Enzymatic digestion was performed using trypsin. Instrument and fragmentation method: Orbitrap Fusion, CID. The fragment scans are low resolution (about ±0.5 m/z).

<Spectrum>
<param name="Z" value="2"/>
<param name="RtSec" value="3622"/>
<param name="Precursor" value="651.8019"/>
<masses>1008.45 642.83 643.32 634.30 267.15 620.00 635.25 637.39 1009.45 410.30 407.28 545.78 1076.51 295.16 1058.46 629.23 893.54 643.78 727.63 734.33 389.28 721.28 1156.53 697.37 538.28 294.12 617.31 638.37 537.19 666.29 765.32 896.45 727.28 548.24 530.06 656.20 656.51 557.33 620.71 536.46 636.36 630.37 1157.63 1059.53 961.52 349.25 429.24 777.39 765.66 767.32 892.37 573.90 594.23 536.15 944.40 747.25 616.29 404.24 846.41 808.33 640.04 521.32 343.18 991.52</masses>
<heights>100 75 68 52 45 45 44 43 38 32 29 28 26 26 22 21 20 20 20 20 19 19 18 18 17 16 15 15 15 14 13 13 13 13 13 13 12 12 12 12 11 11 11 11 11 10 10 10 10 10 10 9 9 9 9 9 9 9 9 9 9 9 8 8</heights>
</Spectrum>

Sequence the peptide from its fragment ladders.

Neutral precursor mass: 1301.589 Da, from m/z 651.8019 at charge 2+.

y-ion ladder, read starting at the C-terminus, from H2O plus a proton (19.018):
y2 294.12: +275.10 = possibly C(+57.02) + D, or F + K/Q, or K/Q + M(+15.99) (order not shown)
y3 407.28: +113.16 = L/I
y4 536.46: +129.18 = E
y5 637.39: +100.93 = T
y6 765.32: +127.93 = K/Q
y7 893.54: +128.22 = K/Q
y8 1008.45: +114.91 = D
Step from the last y ion to MH+: 294.15 = possibly F + F, or F + M(+15.99), or M + Y, or M(+15.99) + M(+15.99) (order not shown)

Reading the b ions from the N-terminus, with a proton (1.007) as the start:
b2 295.16: +294.15 = possibly F + F, or F + M(+15.99), or M + Y, or M(+15.99) + M(+15.99) (order not shown)
b3 410.30: +115.14 = D
b4 538.28: +127.98 = K/Q
b5 666.29: +128.01 = K/Q
b6 767.32: +101.03 = T
b7 896.45: +129.13 = E
b9 1156.53: +260.08 = possibly E + M, or F + L/I, or L/I + M(+15.99), or P + Y (order not shown)
Whole peptide (MH+, less water) minus the last b ion: 128.06 = K/Q

The complement of y 294.12 lies 147.05 from b 1156.53: tentatively F, or M(+15.99)

So far the sequence reads {294.15}D(K/Q)(K/Q)TEL{147.05}(K/Q), with masses in place of the unread parts. Leu and Ile weigh the same, so both are written L.

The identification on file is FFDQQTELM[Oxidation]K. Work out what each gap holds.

294.15: FF, 294.137 by calculation
147.05: M[Oxidation], 147.035 by calculation
The peptide's calculated mass is 1301.596 Da.

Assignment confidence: 99%
Assigned peaks: a2 at 267.15 | y2 at 294.12 | b2 at 295.16 | y3-H2O at 389.28 | y3 at 407.28 | b3 at 410.30 | b4-NH3 at 521.32 | y4 at 536.46 | b4 at 538.28 | y5 at 637.39 | y5 M+1 at 638.37 | precursor-H2O++ at 642.83 | b5 at 666.29 | y6 at 765.32 | b6 at 767.32 | y7 at 893.54 | b7 at 896.45 | b8-H2O or y8-NH3 at 991.52 | y8 at 1008.45 | b9 at 1156.53 | b9 M+1 at 1157.63